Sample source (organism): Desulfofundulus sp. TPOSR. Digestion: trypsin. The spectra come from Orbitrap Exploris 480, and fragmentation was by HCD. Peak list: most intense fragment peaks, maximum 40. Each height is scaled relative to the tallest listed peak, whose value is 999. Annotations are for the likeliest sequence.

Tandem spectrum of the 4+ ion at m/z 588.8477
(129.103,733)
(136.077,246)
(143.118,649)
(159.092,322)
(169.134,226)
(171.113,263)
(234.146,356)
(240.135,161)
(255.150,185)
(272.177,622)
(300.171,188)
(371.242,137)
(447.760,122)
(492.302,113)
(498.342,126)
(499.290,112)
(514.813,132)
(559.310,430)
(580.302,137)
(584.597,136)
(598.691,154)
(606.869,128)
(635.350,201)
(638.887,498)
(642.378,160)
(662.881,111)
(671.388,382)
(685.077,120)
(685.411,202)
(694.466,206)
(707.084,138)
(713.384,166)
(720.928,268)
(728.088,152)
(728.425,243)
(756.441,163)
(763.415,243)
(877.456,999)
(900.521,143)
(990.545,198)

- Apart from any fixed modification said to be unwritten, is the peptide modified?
  No, there is none to report.

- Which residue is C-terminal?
  K, lysine.

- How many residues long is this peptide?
  A total of 23 residues.

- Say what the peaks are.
  234.146: y2 | 559.310: y5 | 900.521: y9 | 514.813: y10 2+ | 606.869: y12 2+ | 671.388: y13 2+ | 720.928: y14 2+ | 756.441: y15 2+ | 642.378: y19 3+ | 685.077: y20 3+ | 728.088: y21 3+ | 171.113: b2 | 499.290: b5 | 713.384: b7 | 662.881: b13 2+ | 598.691: b18 3+ | 707.084: b21 3+ | 129.103: y1-H2O | 447.760: b9-H2O 2+ | 143.118: a2 | 584.597: precursor-NH3 4+ | 685.411: y20 3+ isotope | 728.425: y21 3+ isotope

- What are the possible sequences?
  {"GIEKAVDKAVEAIKAAAKPVESK": 0.99}